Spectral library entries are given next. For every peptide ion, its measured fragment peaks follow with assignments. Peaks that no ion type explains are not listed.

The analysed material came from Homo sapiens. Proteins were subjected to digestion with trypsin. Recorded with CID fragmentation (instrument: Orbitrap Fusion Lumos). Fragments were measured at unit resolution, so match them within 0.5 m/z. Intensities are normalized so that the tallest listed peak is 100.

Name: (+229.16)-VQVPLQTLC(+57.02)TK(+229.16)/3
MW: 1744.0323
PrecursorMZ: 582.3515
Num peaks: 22
319.20 4 y3^2
376.28 12 y1
426.33 2 y5^2
477.38 11 y2
489.42 10 b7-H2O^2
498.35 15 b7^2
528.40 5 a3
546.04 100 b8-H2O^2
554.99 19 b8^2
556.35 6 b3
576.45 2 precursor-H2O^3
619.35 3 y3-H2O
625.90 2 b9-H2O^2
634.98 6 b9^2
637.39 31 y3
638.38 4 y3 iso1
685.46 6 b10^2
750.42 2 y4
766.52 2 b5
894.59 3 b6
995.64 2 b7
1108.74 2 b8
ID confidence: very high

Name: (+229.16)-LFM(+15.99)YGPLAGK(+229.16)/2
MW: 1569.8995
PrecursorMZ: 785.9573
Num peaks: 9
376.30 38 y1
433.33 46 y2
504.31 29 y3
637.42 43 b3
714.50 66 y5
771.43 100 y6
777.05 64 precursor-H2O^2
934.53 53 y7
1228.73 67 y9
ID confidence: very high

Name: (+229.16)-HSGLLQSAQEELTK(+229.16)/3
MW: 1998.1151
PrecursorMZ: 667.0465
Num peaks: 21
376.28 62 y1
377.29 16 y1 iso1
433.51 16 b6^2
468.07 14 b7-H2O^2
477.34 100 y2
478.35 29 y2 iso1
503.60 27 b8-H2O^2
512.57 15 b8^2
576.63 62 b9^2
590.44 43 y3
591.40 18 y3 iso1
641.17 96 b10^2
705.35 37 b11^2
719.49 31 y4
720.51 17 y4 iso1
737.51 8 b5
812.38 14 b13^2
848.53 22 y5
865.56 7 b6
976.58 10 y6
1023.61 7 b8
ID confidence: very high

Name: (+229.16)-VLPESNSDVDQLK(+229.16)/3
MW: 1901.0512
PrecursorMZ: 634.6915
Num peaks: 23
329.25 4 b1
376.25 70 y1
377.31 5 y1 iso1
442.37 19 b2
478.90 4 b7^2
489.38 23 y2
490.33 3 y2 iso1
536.34 11 b8^2
585.90 31 b9^2
617.34 14 y3
618.38 4 y3 iso1
668.48 7 b4
698.49 6 b11-H2O^2
707.48 16 b11^2
714.50 4 y4-H2O
715.42 5 y4-NH3
732.47 21 y4
733.43 3 y4 iso1
755.47 6 b5
764.05 100 b12^2
869.50 4 b6
1071.57 12 b8
1170.62 4 b9
ID confidence: very high